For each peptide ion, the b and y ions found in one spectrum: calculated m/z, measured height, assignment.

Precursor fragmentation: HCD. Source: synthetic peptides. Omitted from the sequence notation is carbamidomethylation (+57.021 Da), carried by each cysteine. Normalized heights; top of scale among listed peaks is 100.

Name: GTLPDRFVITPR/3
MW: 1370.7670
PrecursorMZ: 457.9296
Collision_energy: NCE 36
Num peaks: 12
159.076 6 b2
175.119 10 y1
272.172 8 y2
373.219 8 y3
444.774 27 y7^2
486.303 14 y4
502.288 8 y8^2
550.809 100 b10^2
550.814 100 y9^2
585.372 8 y5
607.356 15 y10^2
732.440 10 y6

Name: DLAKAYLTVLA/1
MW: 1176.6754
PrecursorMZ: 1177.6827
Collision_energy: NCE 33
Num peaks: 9
229.118 37 b2
300.155 38 b3
428.250 38 b4
499.287 100 b5
662.351 78 b6
775.435 54 b7
876.483 27 b8
975.551 30 b9
1088.635 17 b10

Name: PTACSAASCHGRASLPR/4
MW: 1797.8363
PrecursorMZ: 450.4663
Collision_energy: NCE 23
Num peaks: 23
175.119 8 y1
199.108 13 b2
298.507 4 y8^3
351.851 3 y9^3
378.727 3 y7^2
380.861 17 y10^3
404.540 18 y11^3
428.219 11 y12^3
430.175 8 b4
447.257 23 y8^2
457.230 8 y13^3
510.574 27 y14^3
517.208 14 b5
527.272 36 y9^2
534.253 28 y15^3
567.935 37 y16^3
570.788 84 y10^2
588.245 17 b6
606.307 100 y11^2
641.825 31 y12^2
659.282 4 b7
685.341 46 y13^2
765.357 21 y14^2

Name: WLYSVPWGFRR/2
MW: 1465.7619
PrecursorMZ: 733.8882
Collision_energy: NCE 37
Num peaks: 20
175.119 70 y1
300.171 100 b2
331.220 2 y2
361.198 5 y5^2
409.725 56 y6^2
459.259 7 y7^2
463.234 17 b3
502.775 11 y8^2
535.310 8 y4
550.266 8 b4
584.307 29 y9^2
640.849 23 y10^2
649.334 2 b5
721.389 7 y5
818.442 94 y6
917.510 8 y7
1004.542 23 y8
1167.606 30 y9
1280.690 8 y10
1292.657 6 b10

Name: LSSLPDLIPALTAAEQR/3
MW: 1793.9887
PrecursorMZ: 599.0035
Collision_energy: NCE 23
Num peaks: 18
175.119 3 y1
201.123 19 b2
303.178 4 y2
338.175 4 y6^2
394.717 3 y7^2
401.239 5 b4
432.220 8 y3
478.762 100 y9^2
503.257 29 y4
574.294 25 y5
675.342 27 y6
697.886 11 y13^2
726.403 24 b7
788.426 10 y7
839.487 16 b8
841.460 4 y16^2
956.516 40 y9
1007.577 10 b10

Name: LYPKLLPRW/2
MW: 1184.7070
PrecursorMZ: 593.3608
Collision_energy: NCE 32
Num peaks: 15
205.097 3 y1
277.155 7 b2
361.198 6 y2
406.761 16 y6^2
455.287 100 y7^2
458.251 19 y3
502.302 1 b4
536.819 14 y8^2
571.335 24 y4
615.386 2 b5
684.419 65 y5
728.471 1 b6
812.514 19 y6
909.567 61 y7
1072.630 1 y8

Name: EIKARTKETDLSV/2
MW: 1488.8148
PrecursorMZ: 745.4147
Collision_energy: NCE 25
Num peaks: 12
205.118 9 y2
243.134 5 b2
318.202 5 y3
586.817 38 b10^2
624.351 17 y11^2
643.359 100 b11^2
680.893 20 y12^2
686.875 88 b12^2
827.510 7 b7
956.552 9 b8
1119.600 9 y10
1172.627 8 b10